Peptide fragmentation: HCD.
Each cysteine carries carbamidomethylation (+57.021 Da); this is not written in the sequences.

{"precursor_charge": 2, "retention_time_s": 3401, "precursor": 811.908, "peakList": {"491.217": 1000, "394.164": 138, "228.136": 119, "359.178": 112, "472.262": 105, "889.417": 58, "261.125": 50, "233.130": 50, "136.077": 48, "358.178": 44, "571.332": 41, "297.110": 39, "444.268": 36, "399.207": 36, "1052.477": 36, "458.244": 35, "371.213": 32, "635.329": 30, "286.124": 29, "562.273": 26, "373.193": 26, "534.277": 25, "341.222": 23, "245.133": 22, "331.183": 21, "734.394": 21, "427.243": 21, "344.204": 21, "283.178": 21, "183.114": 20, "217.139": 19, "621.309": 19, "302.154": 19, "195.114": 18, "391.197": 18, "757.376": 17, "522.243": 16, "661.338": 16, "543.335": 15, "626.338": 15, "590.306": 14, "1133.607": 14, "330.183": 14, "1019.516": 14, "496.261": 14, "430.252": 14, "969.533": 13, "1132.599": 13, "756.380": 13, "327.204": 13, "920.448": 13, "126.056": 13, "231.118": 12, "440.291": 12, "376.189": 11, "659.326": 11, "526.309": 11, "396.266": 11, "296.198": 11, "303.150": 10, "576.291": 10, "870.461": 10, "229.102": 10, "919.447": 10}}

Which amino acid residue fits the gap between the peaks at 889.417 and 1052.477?
They sit 163.060 apart, and that matches tyrosine (Y) (residue mass 163.063).

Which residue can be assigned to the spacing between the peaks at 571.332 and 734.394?
The difference is 163.062, which corresponds to tyrosine (Y), residue mass 163.063.

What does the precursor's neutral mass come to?
Result 1621.801 Da; calc: (m/z − 1.00728) × 2.

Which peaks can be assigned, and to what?
297.110 = y2, 394.164 = y3, 491.217 = y4, 889.417 = y8, 1052.477 = y9, 228.136 = b3, 359.178 = b4, 472.262 = b5, 571.332 = b6, 734.394 = b7, 1019.516 = b10, 1132.599 = b11, 331.183 = a4, 444.268 = a5, 543.335 = a6, 195.114 = internal-PP, 217.139 = internal-MI-CO, 229.102 = internal-PM, 231.118 = internal-VM, 233.130 = internal-YP-CO, 245.133 = internal-MI, 261.125 = internal-YP, 286.124 = internal-PMG, 302.154 = internal-AVM, 344.204 = internal-VMI, 358.178 = internal-PPY, 399.207 = internal-PMGL, 496.261 = internal-PMGLP, 136.077 = Y immonium, 1133.607 = b11 isotope

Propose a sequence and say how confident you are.
GAVMIVYPMGLPPYD - almost certain, 99%

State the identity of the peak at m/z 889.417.
The ion y8 gives the peak at m/z 889.417; it corresponds to the last 8 residues (PMGLPPYD), charge 1+.

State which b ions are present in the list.
b3, b4, b5, b6, b7, b10 and b11.

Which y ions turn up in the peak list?
y2, y3, y4, y8 and y9.